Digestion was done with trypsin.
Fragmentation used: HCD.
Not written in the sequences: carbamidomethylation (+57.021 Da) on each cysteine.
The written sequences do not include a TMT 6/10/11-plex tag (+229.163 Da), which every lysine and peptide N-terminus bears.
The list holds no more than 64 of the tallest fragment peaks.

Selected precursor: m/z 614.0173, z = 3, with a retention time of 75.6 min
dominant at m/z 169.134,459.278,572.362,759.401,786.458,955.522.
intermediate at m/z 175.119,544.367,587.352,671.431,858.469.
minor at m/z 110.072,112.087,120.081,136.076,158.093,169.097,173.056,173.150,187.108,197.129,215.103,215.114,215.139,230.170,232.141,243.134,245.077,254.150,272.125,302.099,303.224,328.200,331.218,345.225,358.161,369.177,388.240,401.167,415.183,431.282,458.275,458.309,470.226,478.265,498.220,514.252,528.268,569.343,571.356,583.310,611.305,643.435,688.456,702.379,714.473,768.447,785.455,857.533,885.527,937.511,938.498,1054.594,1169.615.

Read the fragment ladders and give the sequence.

The neutral mass calculated from the precursor m/z 614.0173 and charge 3+ is 1839.030 Da.

y series read C-terminus first; origin at water plus a proton (19.018):
y1 175.119: +156.101 = R
y2 232.141: +57.022 = G
y3 345.225: +113.084 = L/I
y4 458.309: +113.084 = L/I
y5 587.352: +129.043 = E
y6 702.379: +115.027 = D
y7 759.401: +57.022 = G
y8 858.469: +99.068 = V
y9 955.522: +97.053 = P
y10 1054.594: +99.072 = V
y11 1169.615: +115.021 = D
Whole peptide (MH+) minus the last y ion: 670.42 = unidentified residues

b ions in order from the N-terminus, measured from a proton (1.007):
b1 331.218: +330.211 = T with the terminal +229.16
b2 388.240: +57.022 = G
b3 459.278: +71.038 = A
b4 572.362: +113.084 = L/I
b5 671.431: +99.069 = V
b6 786.458: +115.027 = D
b7 885.527: +99.069 = V

The match is TGAIVDVPVGDELLGR (calculated mass 1839.030 Da). The ladders do not distinguish L from I.

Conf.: 99%
Peak identities: imm R-NH3 at 112.087, y1-NH3 at 158.093, VP-CO internal at 169.134, GD internal at 173.056, y1 at 175.119, VD-CO internal at 187.108, VP internal at 197.129, VD internal at 215.103, y2-NH3 at 215.114, EL-CO internal at 215.139, tag ion at 230.170, y2 at 232.141, EL internal at 243.134, DE internal at 245.077, PVG internal at 254.150, VGD internal at 272.125, GDE internal at 302.099, a1 at 303.224, y3-NH3 at 328.200, b1 at 331.218, y3 at 345.225, DEL internal at 358.161, PVGD internal at 369.177, b2 at 388.240, VGDE internal at 401.167, GDEL internal at 415.183, a3 at 431.282, y4 at 458.309, b3 at 459.278, y9++ at 478.265, PVGDE internal at 498.220, a4 at 544.367, y5-H2O at 569.343, b4 at 572.362, y5 at 587.352, PVGDEL internal at 611.305, a5 at 643.435, b5 at 671.431, y6 at 702.379, y7 at 759.401, b6-H2O at 768.447, b6 at 786.458, a7 at 857.533, y8 at 858.469, b7 at 885.527, y9-H2O at 937.511, y9-NH3 at 938.498, y9 at 955.522, y10 at 1054.594, y11 at 1169.615